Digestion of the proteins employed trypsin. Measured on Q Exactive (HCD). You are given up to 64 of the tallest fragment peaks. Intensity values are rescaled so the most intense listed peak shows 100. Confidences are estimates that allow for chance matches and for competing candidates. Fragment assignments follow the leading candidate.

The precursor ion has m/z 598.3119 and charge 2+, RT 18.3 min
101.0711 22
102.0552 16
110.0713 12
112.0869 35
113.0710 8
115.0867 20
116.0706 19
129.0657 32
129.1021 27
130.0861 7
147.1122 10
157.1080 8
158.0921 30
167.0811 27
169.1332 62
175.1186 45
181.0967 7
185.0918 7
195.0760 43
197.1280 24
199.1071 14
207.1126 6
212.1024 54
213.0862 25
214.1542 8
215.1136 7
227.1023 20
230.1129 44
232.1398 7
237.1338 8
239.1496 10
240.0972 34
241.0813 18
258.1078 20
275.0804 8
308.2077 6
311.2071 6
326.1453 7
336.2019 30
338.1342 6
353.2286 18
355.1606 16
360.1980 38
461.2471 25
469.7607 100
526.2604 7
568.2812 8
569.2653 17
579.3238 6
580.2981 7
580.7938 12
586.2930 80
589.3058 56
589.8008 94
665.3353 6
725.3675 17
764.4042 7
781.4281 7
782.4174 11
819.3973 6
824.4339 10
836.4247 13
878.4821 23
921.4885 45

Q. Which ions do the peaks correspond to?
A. y1 (175.1186); y2 (232.1398); y3 (360.1980); y5 (586.2930); y8^2 (469.7607); b2 (258.1078); b3 (355.1606); b7 (836.4247); y1-H2O (157.1080); y1-NH3 (158.0921); y2-NH3 (215.1136); y5-H2O (568.2812); y5-NH3 (569.2653); y6-NH3 (725.3675); y7-NH3 (824.4339); y8-NH3 (921.4885); y8-NH3^2 (461.2471); b2-H2O (240.0972); b2-NH3 (241.0813); b3-NH3 (338.1342); b7-NH3 (819.3973); a1 (101.0711); a2 (230.1129); prec-H2O^2 (589.3058); prec-NH3^2 (589.8008); internal-PV-CO (169.1332); internal-PV (197.1280); internal-EP-CO (199.1071); internal-EP (227.1023); internal-PVR (353.2286); internal-PVRPE (579.3238); immonium E (102.0552); immonium R-NH3 (112.0869)

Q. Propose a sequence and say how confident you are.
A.
1) QEPVRPEQGR 99%

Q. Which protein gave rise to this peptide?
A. Bm9534 (bma-rho-1.2, A0A0K0JZL9), residues 136 to 145 (other genes whose proteins hold it: 2).

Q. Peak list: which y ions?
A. y1, y2, y3, y5 and y8.

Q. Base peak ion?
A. Assignment for m/z 469.7607: y8^2, i.e. the last 8 residues (PVRPEQGR), charge 2+.